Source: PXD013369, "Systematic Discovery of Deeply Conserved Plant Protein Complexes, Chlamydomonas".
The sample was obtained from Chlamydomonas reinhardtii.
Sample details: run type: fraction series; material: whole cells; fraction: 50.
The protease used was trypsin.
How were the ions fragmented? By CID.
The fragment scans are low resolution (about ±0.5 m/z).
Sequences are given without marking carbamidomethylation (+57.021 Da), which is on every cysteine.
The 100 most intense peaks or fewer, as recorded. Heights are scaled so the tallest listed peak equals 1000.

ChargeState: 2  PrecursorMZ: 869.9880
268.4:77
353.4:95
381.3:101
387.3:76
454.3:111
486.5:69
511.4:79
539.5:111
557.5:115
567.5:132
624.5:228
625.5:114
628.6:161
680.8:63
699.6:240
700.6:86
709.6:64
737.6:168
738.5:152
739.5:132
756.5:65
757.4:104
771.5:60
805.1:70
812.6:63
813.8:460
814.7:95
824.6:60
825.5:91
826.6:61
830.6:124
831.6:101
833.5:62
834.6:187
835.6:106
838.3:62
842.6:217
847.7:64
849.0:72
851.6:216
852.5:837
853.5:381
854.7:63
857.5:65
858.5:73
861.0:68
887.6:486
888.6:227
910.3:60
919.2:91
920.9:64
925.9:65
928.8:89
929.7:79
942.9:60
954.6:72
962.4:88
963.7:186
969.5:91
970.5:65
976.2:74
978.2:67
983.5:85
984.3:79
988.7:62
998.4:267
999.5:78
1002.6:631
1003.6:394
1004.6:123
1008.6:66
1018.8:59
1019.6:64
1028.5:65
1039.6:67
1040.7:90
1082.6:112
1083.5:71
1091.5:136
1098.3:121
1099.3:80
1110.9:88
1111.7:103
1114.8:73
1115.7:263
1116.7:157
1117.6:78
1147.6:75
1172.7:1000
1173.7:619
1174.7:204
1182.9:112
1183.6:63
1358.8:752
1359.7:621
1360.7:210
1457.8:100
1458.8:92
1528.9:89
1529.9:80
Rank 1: IPAVWGIDGMAAAVVLR
Estimated probability: 0.99
Competing matches: n/a
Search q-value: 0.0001
Measured neutral mass: 1737.961 Da
Order not fixed by the main ion series: V15-R17
Ion assignments: [(353.4, "a4"), (381.3, "b4"), (387.3, "y3"), (486.5, "y4"), (539.5, "a5 or y5-H2O"), (557.5, "y5"), (567.5, "b5"), (624.5, "b6"), (625.5, "b6+i"), (628.6, "y6"), (699.6, "y7"), (700.6, "y7+i"), (709.6, "a7"), (737.6, "b7"), (812.6, "y8-H2O"), (813.8, "y16²⁺"), (824.6, "a8"), (830.6, "y8"), (834.6, "b8-H2O"), (835.6, "b8-H2O+i"), (852.5, "b8"), (853.5, "b8+i"), (887.6, "y9"), (888.6, "y9+i"), (1002.6, "y10"), (1003.6, "y10+i"), (1040.7, "b10"), (1111.7, "b11"), (1115.7, "y11"), (1116.7, "y11+i"), (1172.7, "y12"), (1173.7, "y12+i"), (1358.8, "y13"), (1359.7, "y13+i"), (1457.8, "y14"), (1458.8, "y14+i"), (1528.9, "y15"), (1529.9, "y15+i")]